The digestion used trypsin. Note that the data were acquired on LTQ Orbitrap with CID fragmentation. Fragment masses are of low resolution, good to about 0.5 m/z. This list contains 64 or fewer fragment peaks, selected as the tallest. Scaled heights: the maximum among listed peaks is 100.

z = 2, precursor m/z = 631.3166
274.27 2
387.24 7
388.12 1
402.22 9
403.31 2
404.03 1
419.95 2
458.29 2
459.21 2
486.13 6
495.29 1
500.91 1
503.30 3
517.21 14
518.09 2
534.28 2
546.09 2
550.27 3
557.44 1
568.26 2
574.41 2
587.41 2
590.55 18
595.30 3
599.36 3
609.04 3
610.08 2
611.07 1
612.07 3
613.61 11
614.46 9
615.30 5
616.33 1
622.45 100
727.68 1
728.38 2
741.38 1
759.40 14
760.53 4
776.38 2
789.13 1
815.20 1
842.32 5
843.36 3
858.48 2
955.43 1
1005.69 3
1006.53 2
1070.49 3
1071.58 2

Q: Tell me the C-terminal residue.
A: Arginine, R.

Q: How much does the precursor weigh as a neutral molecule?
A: 1260.619 Da. Working: subtract the proton mass 1.00728 from the m/z, then multiply by 2.

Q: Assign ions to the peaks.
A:
mz,ion
402.22,y3
517.21,y4
759.40,y6
1005.69,y8
387.24,b3-17
486.13,b4-17
842.32,b7-18
1070.49,b9-17
622.45,p-18^2
388.12,b3-17 isotope
403.31,y3 isotope
518.09,y4 isotope
760.53,y6 isotope
1006.53,y8 isotope
1071.58,b9-17 isotope

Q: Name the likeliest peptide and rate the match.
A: QQM(ox)VELDQVR, almost certain

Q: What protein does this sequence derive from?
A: Flagellar attachment zone protein 1 conserved domain-containing protein (Tb09.160.1160, Q38FS0), residues 120 to 129 (other genes whose proteins hold it: 1).